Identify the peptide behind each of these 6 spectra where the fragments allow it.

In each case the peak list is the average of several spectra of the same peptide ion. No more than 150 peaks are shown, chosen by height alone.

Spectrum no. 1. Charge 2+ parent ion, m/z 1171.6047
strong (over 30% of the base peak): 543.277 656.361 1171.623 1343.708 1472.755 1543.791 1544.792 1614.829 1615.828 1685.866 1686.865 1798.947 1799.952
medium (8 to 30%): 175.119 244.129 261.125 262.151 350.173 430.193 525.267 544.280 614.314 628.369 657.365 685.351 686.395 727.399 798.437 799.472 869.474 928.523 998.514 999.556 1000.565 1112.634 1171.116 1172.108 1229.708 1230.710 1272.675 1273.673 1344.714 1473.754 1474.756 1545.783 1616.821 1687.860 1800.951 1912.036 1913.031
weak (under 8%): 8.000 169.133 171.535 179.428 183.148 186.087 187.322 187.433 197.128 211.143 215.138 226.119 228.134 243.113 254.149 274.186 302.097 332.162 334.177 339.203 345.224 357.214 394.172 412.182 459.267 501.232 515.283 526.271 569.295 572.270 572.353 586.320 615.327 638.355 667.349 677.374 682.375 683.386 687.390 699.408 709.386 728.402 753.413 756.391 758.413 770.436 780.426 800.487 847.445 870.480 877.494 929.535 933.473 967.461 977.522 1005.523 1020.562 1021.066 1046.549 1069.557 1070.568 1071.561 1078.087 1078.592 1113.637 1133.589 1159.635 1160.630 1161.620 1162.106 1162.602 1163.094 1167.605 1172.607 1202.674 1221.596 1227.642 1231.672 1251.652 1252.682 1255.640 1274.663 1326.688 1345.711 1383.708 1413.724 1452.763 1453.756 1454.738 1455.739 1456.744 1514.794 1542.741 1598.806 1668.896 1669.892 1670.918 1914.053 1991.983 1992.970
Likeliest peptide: ADDKLIAAAEAC(+57.02)IAELN(+0.98)LNAVR, near certain, 99%
Peak labels: 175.12 [y1] | 274.19 [y2] | 302.10 [b3] | 345.22 [y3] | 357.21 [internal DKL] | 412.18 [b4-H2O] | 430.19 [b4] | 459.27 [y4] | 515.28 [a5] | 525.27 [b5-H2O] | 526.27 [b5-H2O+i] | 543.28 [b5] | 544.28 [b5+i] | 572.35 [y5] | 628.37 [a6] | 638.36 [b6-H2O] | 656.36 [b6] | 657.37 [b6+i] | 699.41 [a7] | 709.39 [b7-H2O] | 727.40 [b7] | 728.40 [b7+i] | 770.44 [a8] | 780.43 [b8-H2O] | 798.44 [b8] | 869.47 [b9] | 870.48 [b9+i] | 933.47 [b18-H2O^2] | 998.51 [b10] | 1069.56 [b11] | 1070.57 [b11+i] | 1071.56 [b11+2i] | 1162.60 [prec-H2O^2] | 1163.09 [prec-H2O^2+i] | 1255.64 [y11-H2O] | 1326.69 [y12-H2O] | 1455.74 [y13-H2O] | 1456.74 [y13-H2O+i] | 1542.74 [b15]

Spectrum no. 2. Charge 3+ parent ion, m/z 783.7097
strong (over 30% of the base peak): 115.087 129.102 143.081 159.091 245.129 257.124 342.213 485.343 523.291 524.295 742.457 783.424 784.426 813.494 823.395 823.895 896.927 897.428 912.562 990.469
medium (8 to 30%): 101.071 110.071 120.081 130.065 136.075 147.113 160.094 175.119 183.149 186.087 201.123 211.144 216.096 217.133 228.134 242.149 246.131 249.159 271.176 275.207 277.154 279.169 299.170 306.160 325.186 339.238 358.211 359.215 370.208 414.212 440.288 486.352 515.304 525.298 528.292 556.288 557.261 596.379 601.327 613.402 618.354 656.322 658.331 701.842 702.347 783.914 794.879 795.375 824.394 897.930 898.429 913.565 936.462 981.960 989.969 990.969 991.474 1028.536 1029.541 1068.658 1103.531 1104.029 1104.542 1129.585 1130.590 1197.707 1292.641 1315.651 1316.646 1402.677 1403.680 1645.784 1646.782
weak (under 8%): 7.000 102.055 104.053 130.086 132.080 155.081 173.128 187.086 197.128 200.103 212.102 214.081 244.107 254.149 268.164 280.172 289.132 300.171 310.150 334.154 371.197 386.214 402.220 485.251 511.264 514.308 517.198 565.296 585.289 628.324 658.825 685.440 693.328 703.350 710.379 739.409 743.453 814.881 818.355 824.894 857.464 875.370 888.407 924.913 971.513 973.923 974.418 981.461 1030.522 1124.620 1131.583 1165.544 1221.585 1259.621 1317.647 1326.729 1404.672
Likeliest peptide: AAGGLWFGWSGETGN(+0.98)EDQPLKK, near certain, 99%
Peak labels: 101.07 [imm. Q] | 102.06 [imm. E] | 115.09 [a2] | 120.08 [imm. F] | 129.10 [y1-H2O] | 130.09 [y1-NH3] | 143.08 [b2] | 147.11 [y1] | 159.09 [imm. W] | 160.09 [imm. W+i] | 186.09 [internal AGG] | 200.10 [b3] | 228.13 [internal GGL] | 257.12 [b4] | 275.21 [y2] | 299.17 [internal AGGL] | 300.17 [internal AGGL+i] | 339.24 [internal PLK] | 342.21 [a5] | 370.21 [b5] | 414.21 [internal GGLW] | 485.34 [y4] | 486.35 [y4+i] | 528.29 [a6] | 556.29 [b6] | 596.38 [y5-NH3] | 613.40 [y5] | 693.33 [y13-H2O^2] | 814.88 [y15-H2O^2] | 857.46 [y7] | 888.41 [y16-H2O^2] | 981.46 [y17-H2O^2] | 981.96 [y17-H2O^2+i]

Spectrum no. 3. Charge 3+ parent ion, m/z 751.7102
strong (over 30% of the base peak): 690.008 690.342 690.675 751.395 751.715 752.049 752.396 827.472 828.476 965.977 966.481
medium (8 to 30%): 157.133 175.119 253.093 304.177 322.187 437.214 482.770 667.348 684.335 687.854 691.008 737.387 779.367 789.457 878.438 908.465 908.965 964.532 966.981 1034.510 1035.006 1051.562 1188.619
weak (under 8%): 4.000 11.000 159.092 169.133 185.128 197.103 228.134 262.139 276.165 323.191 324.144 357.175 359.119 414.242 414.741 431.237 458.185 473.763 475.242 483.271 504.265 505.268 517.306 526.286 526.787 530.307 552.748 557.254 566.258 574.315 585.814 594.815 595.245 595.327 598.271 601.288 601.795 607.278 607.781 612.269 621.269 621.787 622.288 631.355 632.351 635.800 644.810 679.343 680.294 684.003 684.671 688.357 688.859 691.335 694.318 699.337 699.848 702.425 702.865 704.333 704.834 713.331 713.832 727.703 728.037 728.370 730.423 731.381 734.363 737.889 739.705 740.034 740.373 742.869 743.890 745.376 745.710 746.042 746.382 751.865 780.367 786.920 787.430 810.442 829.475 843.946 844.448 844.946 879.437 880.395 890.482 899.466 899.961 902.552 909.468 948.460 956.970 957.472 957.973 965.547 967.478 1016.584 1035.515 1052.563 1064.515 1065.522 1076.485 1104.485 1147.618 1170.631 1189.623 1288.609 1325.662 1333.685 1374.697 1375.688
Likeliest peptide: ALHDEN(+0.98)VVWHSHPVTVQQR, near certain, 99%
Peak labels: 157.13 [a2] | 159.09 [imm. W] | 175.12 [y1] | 185.13 [b2] | 228.13 [internal VQ] | 253.09 [internal HD] | 304.18 [b3-H2O] | 322.19 [b3] | 323.19 [b3+i] | 324.14 [internal WH] | 414.24 [y7^2] | 414.74 [y7^2+i] | 431.24 [y3] | 437.21 [b4] | 473.76 [y8-H2O^2] | 482.77 [y8^2] | 483.27 [y8^2+i] | 526.29 [y9^2] | 526.79 [y9^2+i] | 530.31 [y4] | 566.26 [b5] | 585.81 [y10-H2O^2] | 594.82 [y10^2] | 595.33 [y10^2+i] | 631.36 [y5] | 632.35 [y5+i] | 679.34 [y11-NH3^2] | 687.85 [y11^2] | 688.36 [y11^2+i] | 688.86 [y11^2+2i] | 690.34 [y17^3] | 690.68 [y17^3+i] | 691.01 [y17^3+2i] | 691.34 [y17^3+3i] | 728.04 [y18^3] | 728.37 [y18^3+i] | 730.42 [y6] | 737.39 [y12^2] | 737.89 [y12^2+i] | 751.72 [prec^3] | 752.05 [prec^3+i] | 752.40 [prec^3+2i] | 786.92 [y13^2] | 787.43 [y13^2+i] | 810.44 [y7-NH3] | 827.47 [y7] | 828.48 [y7+i] | 829.48 [y7+2i] | 957.47 [y16-H2O^2] | 957.97 [y16-H2O^2+i] | 964.53 [y8] | 965.55 [y8+i] | 1051.56 [y9] | 1052.56 [y9+i] | 1188.62 [y10] | 1189.62 [y10+i] | 1374.70 [y11] | 1375.69 [y11+i]

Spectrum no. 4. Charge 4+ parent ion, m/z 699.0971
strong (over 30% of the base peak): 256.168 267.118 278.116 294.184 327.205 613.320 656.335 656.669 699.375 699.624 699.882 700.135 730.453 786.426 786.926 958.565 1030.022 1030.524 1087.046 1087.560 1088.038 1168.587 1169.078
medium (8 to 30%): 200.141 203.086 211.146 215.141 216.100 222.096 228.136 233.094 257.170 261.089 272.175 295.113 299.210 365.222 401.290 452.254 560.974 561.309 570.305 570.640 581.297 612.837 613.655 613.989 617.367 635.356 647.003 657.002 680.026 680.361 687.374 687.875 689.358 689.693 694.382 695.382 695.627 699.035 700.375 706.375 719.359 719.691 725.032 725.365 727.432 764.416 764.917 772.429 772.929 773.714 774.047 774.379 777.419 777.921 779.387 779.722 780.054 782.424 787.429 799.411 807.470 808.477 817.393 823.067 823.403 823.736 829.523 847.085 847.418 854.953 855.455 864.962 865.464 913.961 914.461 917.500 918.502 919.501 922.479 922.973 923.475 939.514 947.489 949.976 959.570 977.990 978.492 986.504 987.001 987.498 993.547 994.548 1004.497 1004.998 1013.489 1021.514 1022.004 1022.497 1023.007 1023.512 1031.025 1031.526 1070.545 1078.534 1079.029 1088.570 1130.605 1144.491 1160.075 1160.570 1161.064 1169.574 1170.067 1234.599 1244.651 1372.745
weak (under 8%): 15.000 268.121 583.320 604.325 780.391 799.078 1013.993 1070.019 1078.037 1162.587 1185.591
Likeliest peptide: AALAMYNSQDENIKNHWLLESAKF, near certain, 99%
Peak labels: 256.17 [b3] | 257.17 [b3+i] | 294.18 [y2] | 299.21 [a4] | 327.21 [b4] | 365.22 [y3] | 452.25 [y4] | 581.30 [y5] | 694.38 [y6] | 725.03 [y18^3] | 725.37 [y18^3+i] | 779.39 [y19^3] | 779.72 [y19^3+i] | 780.05 [y19^3+2i] | 780.39 [y19^3+3i] | 807.47 [y7] | 808.48 [y7+i] | 823.07 [y20^3] | 823.40 [y20^3+i] | 823.74 [y20^3+2i] | 864.96 [y14^2] | 865.46 [y14^2+i] | 913.96 [y15-NH3^2] | 914.46 [y15-NH3^2+i] | 922.48 [y15^2] | 922.97 [y15^2+i] | 923.48 [y15^2+2i] | 977.99 [y16-NH3^2] | 978.49 [y16-NH3^2+i] | 986.50 [y16^2] | 987.00 [y16^2+i] | 987.50 [y16^2+2i] | 993.55 [y8] | 994.55 [y8+i] | 1021.51 [y17-NH3^2] | 1022.00 [y17-NH3^2+i] | 1022.50 [y17-NH3^2+2i] | 1023.01 [y17-NH3^2+3i] | 1030.02 [y17^2] | 1030.52 [y17^2+i] | 1031.03 [y17^2+2i] | 1031.53 [y17^2+3i] | 1078.04 [y18-H2O^2] | 1078.53 [y18-NH3^2] | 1079.03 [y18-NH3^2+i] | 1087.05 [y18^2] | 1087.56 [y18^2+i] | 1130.61 [y9] | 1160.08 [y19-NH3^2] | 1160.57 [y19-NH3^2+i] | 1161.06 [y19-NH3^2+2i] | 1168.59 [y19^2] | 1169.08 [y19^2+i] | 1169.57 [y19^2+2i] | 1170.07 [y19^2+3i] | 1244.65 [y10] | 1372.75 [y11]

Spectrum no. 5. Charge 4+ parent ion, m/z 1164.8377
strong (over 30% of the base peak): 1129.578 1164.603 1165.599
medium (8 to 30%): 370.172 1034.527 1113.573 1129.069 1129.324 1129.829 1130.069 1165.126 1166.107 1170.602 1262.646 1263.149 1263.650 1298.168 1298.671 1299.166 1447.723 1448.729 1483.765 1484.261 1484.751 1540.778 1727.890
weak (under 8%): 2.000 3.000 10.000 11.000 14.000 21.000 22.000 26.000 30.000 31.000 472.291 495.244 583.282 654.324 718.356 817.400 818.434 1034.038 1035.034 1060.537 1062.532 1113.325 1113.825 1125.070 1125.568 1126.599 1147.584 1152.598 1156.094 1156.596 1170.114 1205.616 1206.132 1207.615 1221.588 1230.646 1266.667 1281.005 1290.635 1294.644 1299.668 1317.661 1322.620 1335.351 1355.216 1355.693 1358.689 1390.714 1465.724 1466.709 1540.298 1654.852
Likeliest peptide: AAPGSQAAYSNLAFDLLADALAN(+0.98)ASGKPYTQLFEEQITRPLGM(+15.99)K, likely, 80%; alternatively AAPGSQAAYSN(+0.98)LAFDLLADALANASGKPYTQLFEEQITRPLGM(+15.99)K, long shot, 10%
The fragments leave the site open.
Peak labels (first sequence): 370.17 [internal PGSQ] | 583.28 [b7] | 654.32 [b8] | 817.40 [b9] | 818.43 [y7] | 1034.04 [y17^2] | 1034.53 [y17^2+i] | 1035.03 [y17^2+2i] | 1113.57 [b12-H2O] | 1126.60 [y19^2] | 1129.32 [y42^4] | 1129.58 [y42^4+i] | 1129.83 [y42^4+2i] | 1130.07 [y42^4+3i] | 1170.11 [y20^2] | 1170.60 [y10-H2O] | 1205.62 [y21^2] | 1206.13 [y21^2+i] | 1317.66 [y11] | 1355.22 [y24^2] | 1358.69 [y37^3] | 1390.71 [y25^2] | 1447.72 [y12-NH3] | 1448.73 [y12-NH3+i] | 1483.77 [y27^2] | 1484.26 [y27^2+i] | 1484.75 [y27^2+2i] | 1540.30 [b31^2] | 1540.78 [b31^2+i] | 1727.89 [y31^2]

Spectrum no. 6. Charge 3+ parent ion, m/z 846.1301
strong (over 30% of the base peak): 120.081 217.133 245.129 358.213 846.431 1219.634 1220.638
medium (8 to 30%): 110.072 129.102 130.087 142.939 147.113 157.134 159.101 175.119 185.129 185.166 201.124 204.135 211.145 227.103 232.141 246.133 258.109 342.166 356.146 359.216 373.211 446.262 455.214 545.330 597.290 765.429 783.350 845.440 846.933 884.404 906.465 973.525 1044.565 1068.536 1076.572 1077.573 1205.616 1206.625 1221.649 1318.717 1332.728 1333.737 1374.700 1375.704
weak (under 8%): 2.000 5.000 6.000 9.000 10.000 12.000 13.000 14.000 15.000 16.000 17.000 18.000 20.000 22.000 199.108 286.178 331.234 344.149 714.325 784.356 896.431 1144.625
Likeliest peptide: AITPEEVAAADLVIVAADIEVDLAK, very likely, 90%
Peak labels: 129.10 [y1-H2O] | 130.09 [y1-NH3] | 147.11 [y1] | 157.13 [a2] | 185.13 [b2] | 201.12 [y2-NH3] | 286.18 [b3] | 331.23 [y3] | 446.26 [y4] | 545.33 [y5] | 973.53 [y9] | 1044.57 [y10] | 1068.54 [b11]

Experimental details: Derived from Escherichia coli. MS2 fragmentation method: HCD.